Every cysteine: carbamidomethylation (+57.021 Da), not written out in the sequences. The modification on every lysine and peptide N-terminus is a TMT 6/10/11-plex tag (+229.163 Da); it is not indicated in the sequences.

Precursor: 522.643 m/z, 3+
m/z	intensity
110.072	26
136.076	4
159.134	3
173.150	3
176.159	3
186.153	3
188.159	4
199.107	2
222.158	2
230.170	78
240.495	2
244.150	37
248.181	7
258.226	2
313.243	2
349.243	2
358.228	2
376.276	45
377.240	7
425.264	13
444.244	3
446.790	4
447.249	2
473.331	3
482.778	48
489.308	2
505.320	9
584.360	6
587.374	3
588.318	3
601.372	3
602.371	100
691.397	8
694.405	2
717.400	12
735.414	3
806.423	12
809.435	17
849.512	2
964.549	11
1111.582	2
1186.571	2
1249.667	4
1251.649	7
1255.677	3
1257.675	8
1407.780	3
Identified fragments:
  376.276 y1 +K
  505.320 y2 +E
  602.371 y3 +P
  717.400 y4 +D
  377.240 b1 +F
  849.512 b3 +KD
  425.264 b3²⁺
  964.549 b4 +D
  482.778 b4²⁺
  584.360 y3-H2O
  349.243 a1
  588.318 int. KDD
  230.170 tag ion
Matches: {"FKDDPEK": "firm, 99%"}
Modifications: only the fixed ones
Calculated mass: 1564.9069 Da
Source protein: Serine/threonine-protein kinase TAO2 (TAOK2, Q9UL54)
Protein positions: 20-26
Protein's organism: Homo sapiens
Peptide ends: one end was not made by the enzyme

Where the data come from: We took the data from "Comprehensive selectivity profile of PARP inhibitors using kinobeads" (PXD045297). The sample comes from Homo sapiens. Experimental condition: material: lysate mix of HEK293, K-562, HepG2 cells and placenta; method: kinobeads pull-down, TMT labelled. The proteins had been digested by trypsin.